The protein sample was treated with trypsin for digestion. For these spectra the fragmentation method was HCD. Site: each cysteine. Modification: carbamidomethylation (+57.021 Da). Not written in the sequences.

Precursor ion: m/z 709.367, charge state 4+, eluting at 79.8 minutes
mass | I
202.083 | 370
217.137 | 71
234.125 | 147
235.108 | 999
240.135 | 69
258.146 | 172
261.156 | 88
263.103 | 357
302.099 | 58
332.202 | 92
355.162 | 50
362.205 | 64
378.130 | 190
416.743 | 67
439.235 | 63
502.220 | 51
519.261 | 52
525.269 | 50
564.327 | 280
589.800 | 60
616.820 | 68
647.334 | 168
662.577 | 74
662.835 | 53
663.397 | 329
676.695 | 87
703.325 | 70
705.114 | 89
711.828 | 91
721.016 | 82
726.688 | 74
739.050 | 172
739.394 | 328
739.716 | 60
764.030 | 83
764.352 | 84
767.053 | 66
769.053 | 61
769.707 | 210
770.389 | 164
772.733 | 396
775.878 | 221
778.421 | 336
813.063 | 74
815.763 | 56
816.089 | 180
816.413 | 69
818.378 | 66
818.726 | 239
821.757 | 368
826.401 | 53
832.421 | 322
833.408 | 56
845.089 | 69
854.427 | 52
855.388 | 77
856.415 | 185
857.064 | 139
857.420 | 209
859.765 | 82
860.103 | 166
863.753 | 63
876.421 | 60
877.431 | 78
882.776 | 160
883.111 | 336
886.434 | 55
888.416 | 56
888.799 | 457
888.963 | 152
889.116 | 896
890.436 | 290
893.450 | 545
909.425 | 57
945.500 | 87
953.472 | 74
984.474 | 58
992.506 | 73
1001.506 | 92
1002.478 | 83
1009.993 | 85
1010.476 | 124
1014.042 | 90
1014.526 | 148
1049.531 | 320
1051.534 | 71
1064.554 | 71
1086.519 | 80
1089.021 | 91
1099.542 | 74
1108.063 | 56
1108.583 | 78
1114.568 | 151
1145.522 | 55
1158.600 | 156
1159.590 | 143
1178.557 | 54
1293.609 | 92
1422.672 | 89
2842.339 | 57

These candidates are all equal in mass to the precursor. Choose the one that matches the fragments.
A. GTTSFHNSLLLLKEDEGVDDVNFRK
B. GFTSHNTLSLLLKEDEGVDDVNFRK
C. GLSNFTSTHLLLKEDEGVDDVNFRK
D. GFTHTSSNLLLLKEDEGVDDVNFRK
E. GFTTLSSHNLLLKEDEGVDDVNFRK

Choice C, GLSNFTSTHLLLKEDEGVDDVNFRK. How many b and y ions does each candidate match? 18 for A, 18 for B, 27 for C, 18 for D and 19 for E.

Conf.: 99%
Annotated peaks:
- 893.450: y_7
- 772.733: y_20^3+
- 821.757: y_21^3+
- 778.421: y_6
- 663.397: y_5
- 832.421: y_14^2+
- 1049.531: y_9
- 564.327: y_4
- 775.878: y_13^2+
- 739.050: y_19^3+
- 258.146: b_3
- 860.103: y_22^3+ iso1
- 1158.600: y_20^2+
- 888.963: y_15^2+
- 1293.609: y_11
- 332.202: y_5^2+
- 711.828: y_12^2+
- 1014.042: y_17^2+
- 705.114: precursor-NH3^4+
- 1422.672: y_12
- 945.500: y_16^2+
- 859.765: y_22^3+
- 1086.519: b_20^2+
- 1099.542: y_19-NH3^2+
- 992.506: y_8
- 1064.554: y_18^2+
- 703.325: y_12-NH3^2+
- 240.135: b_3-H2O
- 876.421: y_7-NH3
- 589.800: y_10^2+
- 302.099: internal DEG
- 1108.063: y_19^2+
- 519.261: b_5
- 502.220: b_5-NH3
- 355.162: b_4-NH3
- 525.269: y_9^2+